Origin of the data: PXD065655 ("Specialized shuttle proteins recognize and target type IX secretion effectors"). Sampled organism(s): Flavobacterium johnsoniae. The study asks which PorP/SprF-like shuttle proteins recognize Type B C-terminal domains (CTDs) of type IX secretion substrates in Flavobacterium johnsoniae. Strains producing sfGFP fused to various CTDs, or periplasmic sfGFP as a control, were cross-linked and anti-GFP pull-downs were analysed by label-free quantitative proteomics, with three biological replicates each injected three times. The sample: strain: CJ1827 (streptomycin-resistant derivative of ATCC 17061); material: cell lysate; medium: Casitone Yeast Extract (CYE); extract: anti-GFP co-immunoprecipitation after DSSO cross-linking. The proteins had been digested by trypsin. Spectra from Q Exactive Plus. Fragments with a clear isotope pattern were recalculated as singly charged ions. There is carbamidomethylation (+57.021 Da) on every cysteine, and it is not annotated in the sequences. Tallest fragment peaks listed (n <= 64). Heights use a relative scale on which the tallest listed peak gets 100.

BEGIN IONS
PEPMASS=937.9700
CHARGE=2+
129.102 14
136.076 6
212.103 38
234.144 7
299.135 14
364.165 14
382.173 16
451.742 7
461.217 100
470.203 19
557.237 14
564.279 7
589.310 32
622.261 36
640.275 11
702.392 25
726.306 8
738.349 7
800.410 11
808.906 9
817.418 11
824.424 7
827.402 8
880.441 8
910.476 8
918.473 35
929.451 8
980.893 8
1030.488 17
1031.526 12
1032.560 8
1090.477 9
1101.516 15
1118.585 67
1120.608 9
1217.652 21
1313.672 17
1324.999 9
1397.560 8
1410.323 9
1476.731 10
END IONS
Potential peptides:
  [Gln->pyro-Glu]-QFPNSTVSITDIKPCGK (prob. 0.99)
Calculated mass: 1873.9244 Da; Share of listed intensity explained: 64%; Cleavages seen: 11 of 16; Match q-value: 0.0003; From protein: Lipid/polyisoprenoid-binding YceI-like domain-containing protein (SAMN05444388_101125, A0A1M5FVG6); Position in protein: 100-116; Protein's organism: Flavobacterium johnsoniae; Observed mass: 1873.925 Da; Residues the ladder does not order: Q1-F2, P3-N4, S8-I9, C15-K17
Interpreted peaks: 461.217 = y4, 1118.585 = y10, 212.103 = PN internal, 918.473 = y8, 589.310 = y5, 702.392 = y6, 1217.652 = y11, 470.203 = b4, 364.165 = y3, 129.102 = y1-H2O, 557.237 = b5, 299.135 = PNS internal, 640.275 = b6-H2O, 800.410 = y7-NH3, 817.418 = y7, 808.906 = y15++, 827.402 = b15-H2O++, 929.451 = prec-NH3++